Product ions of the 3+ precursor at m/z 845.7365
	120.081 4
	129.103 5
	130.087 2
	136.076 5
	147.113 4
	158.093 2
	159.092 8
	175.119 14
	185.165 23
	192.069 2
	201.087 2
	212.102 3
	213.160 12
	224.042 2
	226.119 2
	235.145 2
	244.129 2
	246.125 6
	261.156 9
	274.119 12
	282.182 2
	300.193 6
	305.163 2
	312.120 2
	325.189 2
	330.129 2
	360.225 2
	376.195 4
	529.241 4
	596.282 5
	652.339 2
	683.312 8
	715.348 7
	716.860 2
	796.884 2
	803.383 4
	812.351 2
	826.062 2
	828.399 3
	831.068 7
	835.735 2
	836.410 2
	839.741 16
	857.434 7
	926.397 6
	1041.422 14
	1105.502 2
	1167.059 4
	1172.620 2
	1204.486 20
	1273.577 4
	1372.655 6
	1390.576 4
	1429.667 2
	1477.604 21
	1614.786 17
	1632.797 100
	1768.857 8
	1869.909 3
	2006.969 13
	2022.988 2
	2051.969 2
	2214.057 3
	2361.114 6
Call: EEGGRHTPFFSNYRPQFYFR (90%)
Elemental formula: C118H159N33O31; Protein: Elongation factor Tu (tuf, P33166); Precursor neutral mass: 2534.188 Da
Peak labels: imm F at 120.081, imm Y at 136.076, y1-NH3 at 158.093, y1 at 175.119, y2-NH3 at 305.163, b5 at 529.241, y12²⁺ at 836.410, precursor-H2O³⁺ at 839.741, y6 at 857.434, y13 at 1768.857, y14 at 1869.909, y15 at 2006.969, b18 at 2214.057, b19 at 2361.114

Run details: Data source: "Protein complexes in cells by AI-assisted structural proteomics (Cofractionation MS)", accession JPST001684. The material is from Bacillus subtilis subsp. subtilis str. 168. The sample: strain: 168. The peptides result from digestion with trypsin. What were the spectra measured on? Q Exactive.